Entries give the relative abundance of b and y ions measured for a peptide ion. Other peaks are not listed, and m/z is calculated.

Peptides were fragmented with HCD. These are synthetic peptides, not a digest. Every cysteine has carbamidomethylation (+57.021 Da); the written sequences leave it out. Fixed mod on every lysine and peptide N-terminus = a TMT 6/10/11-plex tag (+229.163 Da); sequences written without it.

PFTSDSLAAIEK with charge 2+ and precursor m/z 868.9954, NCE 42
327.223;8 <b1>
376.276;100 <y1>
474.291;50 <b2>
505.318;50 <y2>
575.339;23 <b3>
618.402;25 <y3>
662.371;11 <b4>
689.440;22 <y4>
760.477;19 <y5>
777.398;68 <b5>
864.430;39 <b6>
873.561;6 <y6>
960.593;12 <y7>
977.514;23 <b7>
1048.551;29 <b8>
1075.620;3 <y8>
1119.588;17 <b9>
1162.652;2 <y9>
1232.672;3 <b10>
1263.699;2 <y10>
1361.715;2 <b11>

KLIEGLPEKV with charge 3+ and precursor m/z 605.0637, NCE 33
350.760;1 <b2(2+)>
351.223;3 <y4(2+)>
407.302;3 <b3(2+)>
471.823;3 <b4(2+)>
475.344;1 <y2>
500.334;5 <b5(2+)>
556.876;10 <b6(2+)>
604.387;2 <y3>
605.402;100 <b7(2+)>
701.440;7 <y4>

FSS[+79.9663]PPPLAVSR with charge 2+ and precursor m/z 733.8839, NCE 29
175.119;8 <y1>
262.151;3 <y2>
361.219;1 <y3>
377.239;13 <b1>
432.257;2 <y4>
464.271;6 <b2>
631.269;4 <b3>
642.393;2 <y6>
739.446;4 <y7>
836.499;100 <y8>

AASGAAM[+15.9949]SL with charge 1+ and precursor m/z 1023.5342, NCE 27
301.207;25 <b1>
366.169;7 <y3>
372.244;49 <b2>
437.206;3 <y4>
459.276;37 <b3>
516.298;25 <b4>
587.335;80 <b5>
652.297;8 <y7>
658.372;100 <b6>
723.334;16 <y8>
805.408;59 <b7>
892.440;39 <b8>

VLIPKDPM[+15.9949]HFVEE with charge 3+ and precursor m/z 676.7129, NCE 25
148.060;1 <y1>
277.103;3 <y2>
329.239;1 <b1>
376.171;2 <y3>
505.362;3 <b5(2+)>
523.240;3 <y4>
555.407;4 <b3>
562.876;100 <b6(2+)>
660.299;4 <y5>
684.920;18 <b8(2+)>
737.366;2 <y10(2+)>
753.449;14 <b9(2+)>
826.984;6 <b10(2+)>
850.450;1 <y12(2+)>
876.518;4 <b11(2+)>
904.387;19 <y7>

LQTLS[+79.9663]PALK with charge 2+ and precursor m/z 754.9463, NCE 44
343.254;100 <b1>
376.276;100 <y1>
471.313;82 <b2>
489.360;37 <y2>
560.397;11 <y3>
572.361;53 <b3>
657.450;73 <y4>
685.445;21 <b4>

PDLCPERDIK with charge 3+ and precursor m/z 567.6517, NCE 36
376.276;30 <y1>
380.748;22 <y4(2+)>
442.250;72 <b2>
445.269;1 <y5(2+)>
489.360;33 <y2>
493.795;10 <y6(2+)>
549.284;8 <b7(2+)>
555.334;29 <b3>
573.811;7 <y7(2+)>
604.387;26 <y3>
606.798;30 <b8(2+)>
630.353;100 <y8(2+)>
663.340;4 <b9(2+)>
687.866;7 <y9(2+)>
715.365;40 <b4>
760.488;1 <y4>
941.460;11 <b6>
986.583;4 <y6>
1146.614;2 <y7>

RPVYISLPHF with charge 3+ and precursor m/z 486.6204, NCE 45
166.086;7 <y1>
291.700;6 <b3(2+)>
303.145;12 <y2>
373.232;33 <b4(2+)>
386.271;8 <b1>
400.198;6 <y3>
429.774;33 <b5(2+)>
473.290;100 <b6(2+)>
529.832;14 <b7(2+)>
582.393;3 <b3>
745.456;10 <b4>
858.540;4 <b5>
945.572;24 <b6>

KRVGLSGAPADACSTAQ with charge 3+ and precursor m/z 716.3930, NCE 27
147.076;100 <y1>
218.114;76 <y2>
319.161;15 <y3>
406.193;14 <y4>
550.371;3 <b6(2+)>
566.224;7 <y5>
578.882;2 <b7(2+)>
614.401;42 <b8(2+)>
637.261;5 <y6>
698.445;17 <b10(2+)>
755.959;75 <b11(2+)>
791.477;80 <b12(2+)>
871.493;49 <b13(2+)>
915.009;41 <b14(2+)>
920.378;5 <y9>
965.533;71 <b15(2+)>
1001.051;80 <b16(2+)>